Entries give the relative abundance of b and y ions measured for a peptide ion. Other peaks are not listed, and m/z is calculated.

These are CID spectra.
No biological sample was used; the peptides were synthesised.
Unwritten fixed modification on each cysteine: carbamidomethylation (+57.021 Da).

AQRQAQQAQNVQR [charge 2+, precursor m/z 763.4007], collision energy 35
356.204 82 b3
402.246 21 y3
486.254 8 y8^2
516.289 8 y4
555.300 38 b5
562.781 49 b10^2
585.802 11 y10^2
644.347 29 y5
663.853 9 y11^2
676.345 13 b12^2
683.358 68 b6
715.385 75 y6
727.882 61 y12^2
811.417 50 b7
843.443 78 y7
882.454 100 b8
971.502 58 y8
1010.513 53 b9
1042.539 92 y9
1124.556 68 b10
1170.597 64 y10
1223.624 37 b11
1351.682 51 b12

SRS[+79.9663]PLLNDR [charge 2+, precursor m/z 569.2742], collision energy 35
175.119 11 y1
244.140 6 b2
290.146 2 y2
364.208 2 y6^2
404.189 12 y3
411.139 36 b3
482.218 2 b8^2
517.273 12 y4
525.758 2 y8^2
621.276 6 b5
630.357 2 y5
727.410 100 y6
734.360 9 b6
848.403 3 b7
894.408 4 y7
963.430 14 b8

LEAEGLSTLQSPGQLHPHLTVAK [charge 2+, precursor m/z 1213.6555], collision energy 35
418.266 5 y4
500.235 4 b5
531.350 8 y5
600.846 3 y11^2
613.319 3 b6
649.372 2 y12^2
668.409 8 y6
692.888 3 y13^2
700.351 3 b7
756.918 3 y14^2
765.462 79 y7
801.399 5 b8
813.460 6 y15^2
831.428 5 b16^2
863.984 5 y16^2
879.955 4 b17^2
902.521 20 y8
907.500 18 y17^2
914.483 11 b9
948.484 4 b18^2
964.042 7 y18^2
992.552 32 y19^2
1005.026 2 b19^2
1015.605 14 y9
1042.542 14 b10
1055.550 10 b20^2
1057.074 8 y20^2
1092.592 44 y21^2
1105.084 26 b21^2
1129.573 15 b11
1140.603 41 b22^2
1143.663 6 y10
1157.114 3 y22^2
1200.685 12 y11
1283.648 2 b13
1297.738 100 y12
1384.770 66 y13
1411.706 4 b14
1512.828 14 y14
1524.790 6 b15
1625.912 20 y15
1661.849 53 b16
1726.960 20 y16
1758.902 4 b17
1813.992 13 y17
1895.961 4 b18

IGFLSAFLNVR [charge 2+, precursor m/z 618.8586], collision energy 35
274.187 6 y2
318.181 27 b3
388.230 34 y3
403.730 20 y7^2
431.265 19 b4
460.272 3 y8^2
501.314 31 y4
518.297 12 b5
533.806 19 y9^2
562.317 12 y10^2
589.334 21 b6
648.383 59 y5
719.420 47 y6
736.403 16 b7
806.452 100 y7
849.487 18 b8
919.536 23 y8
963.530 4 b9
1062.598 5 b10
1066.604 2 y9
1123.626 6 y10

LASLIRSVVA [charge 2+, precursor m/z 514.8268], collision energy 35
185.128 7 b2
189.123 21 y2
272.160 4 b3
288.192 1 y3
322.708 2 y6^2
327.719 4 b6^2
371.235 2 b7^2
375.224 2 y4
385.245 13 b4
420.769 34 b8^2
422.766 10 y8^2
458.285 10 y9^2
470.303 100 b9^2
498.329 15 b5
531.325 10 y5
644.409 18 y6
654.430 8 b6
741.462 2 b7
757.493 2 y7
840.530 59 b8
844.525 18 y8
915.562 4 y9
939.599 4 b9

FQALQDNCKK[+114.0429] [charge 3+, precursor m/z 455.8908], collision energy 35
261.156 5 y1
275.144 1 y3^2
276.134 28 b2
332.166 6 y4^2
347.171 6 b3
389.251 9 y2
460.255 3 b4
510.251 13 y7^2
545.769 100 y8^2
549.281 7 y3
553.258 2 b9^2
588.314 3 b5
609.798 5 y9^2
663.324 3 y4
703.341 3 b6
778.351 4 y5

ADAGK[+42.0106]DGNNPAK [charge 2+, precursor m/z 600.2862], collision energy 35
187.071 2 b2
218.150 5 y2
258.108 6 b3
315.203 70 y3
429.246 19 y4
443.188 10 b9^2
471.736 22 y9^2
485.235 41 b5
491.715 2 b10^2
507.254 100 y10^2
527.233 4 b11^2
543.289 9 y5
564.768 9 y11^2
657.284 1 b7
715.337 98 y7
771.327 9 b8
885.370 52 b9
942.464 23 y9
982.422 4 b10
1013.501 6 y10
1053.460 25 b11